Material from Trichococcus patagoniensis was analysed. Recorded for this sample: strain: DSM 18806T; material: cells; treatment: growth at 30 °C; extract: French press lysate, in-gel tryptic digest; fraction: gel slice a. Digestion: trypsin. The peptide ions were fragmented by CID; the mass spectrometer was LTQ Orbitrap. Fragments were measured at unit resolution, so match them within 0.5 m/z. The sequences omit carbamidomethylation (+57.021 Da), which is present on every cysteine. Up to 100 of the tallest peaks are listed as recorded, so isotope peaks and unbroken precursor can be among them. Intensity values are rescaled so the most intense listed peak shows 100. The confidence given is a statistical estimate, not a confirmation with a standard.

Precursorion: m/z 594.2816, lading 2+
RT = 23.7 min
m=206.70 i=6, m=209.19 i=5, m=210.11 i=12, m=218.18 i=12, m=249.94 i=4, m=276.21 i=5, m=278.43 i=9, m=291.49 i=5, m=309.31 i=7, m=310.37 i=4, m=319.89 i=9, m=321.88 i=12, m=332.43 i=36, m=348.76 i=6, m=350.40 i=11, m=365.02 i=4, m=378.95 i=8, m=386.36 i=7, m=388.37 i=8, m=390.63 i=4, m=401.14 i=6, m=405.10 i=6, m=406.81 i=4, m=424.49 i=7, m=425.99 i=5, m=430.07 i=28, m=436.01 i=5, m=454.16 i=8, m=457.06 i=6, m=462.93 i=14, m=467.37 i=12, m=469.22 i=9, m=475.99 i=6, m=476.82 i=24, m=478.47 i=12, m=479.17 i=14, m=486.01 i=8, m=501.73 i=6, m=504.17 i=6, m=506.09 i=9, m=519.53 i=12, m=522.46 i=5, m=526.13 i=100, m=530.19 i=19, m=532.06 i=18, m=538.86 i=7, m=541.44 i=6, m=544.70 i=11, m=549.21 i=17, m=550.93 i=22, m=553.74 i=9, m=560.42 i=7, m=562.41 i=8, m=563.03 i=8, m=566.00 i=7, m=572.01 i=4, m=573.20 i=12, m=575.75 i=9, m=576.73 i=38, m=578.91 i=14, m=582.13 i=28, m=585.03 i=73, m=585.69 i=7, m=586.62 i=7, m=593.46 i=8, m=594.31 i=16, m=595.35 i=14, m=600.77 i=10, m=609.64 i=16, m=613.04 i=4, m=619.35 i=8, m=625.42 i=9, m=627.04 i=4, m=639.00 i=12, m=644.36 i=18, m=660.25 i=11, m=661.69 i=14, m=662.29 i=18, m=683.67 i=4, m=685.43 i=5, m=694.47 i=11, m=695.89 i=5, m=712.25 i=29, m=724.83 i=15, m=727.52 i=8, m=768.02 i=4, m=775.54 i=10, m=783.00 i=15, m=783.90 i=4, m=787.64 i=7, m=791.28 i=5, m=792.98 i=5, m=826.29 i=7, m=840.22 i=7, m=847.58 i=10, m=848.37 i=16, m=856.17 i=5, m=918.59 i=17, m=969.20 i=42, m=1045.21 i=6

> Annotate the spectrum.
321.88 y2, 469.22 y3, 526.13 y4, 625.42 y5, 712.25 y6, 840.22 y7, 969.20 y8, 475.99 b4, 563.03 b5, 662.29 b6, 848.37 b8-H2O, 585.03 parent-H2O++

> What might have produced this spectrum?
AFEQSVGFM[Oxidation]R (0.99)

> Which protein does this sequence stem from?
S1 motif domain-containing protein (C8U37_10567, A0A2T5IMY0), residues 545 to 554.

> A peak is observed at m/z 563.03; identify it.
m/z 563.03 = b5; the first 5 residues (AFEQS), charge 1+.

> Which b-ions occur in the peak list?
b4, b5 and b6.

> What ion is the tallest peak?
The peak at m/z 526.13 belongs to y4, i.e. the last 4 residues (GFMR), charge 1+.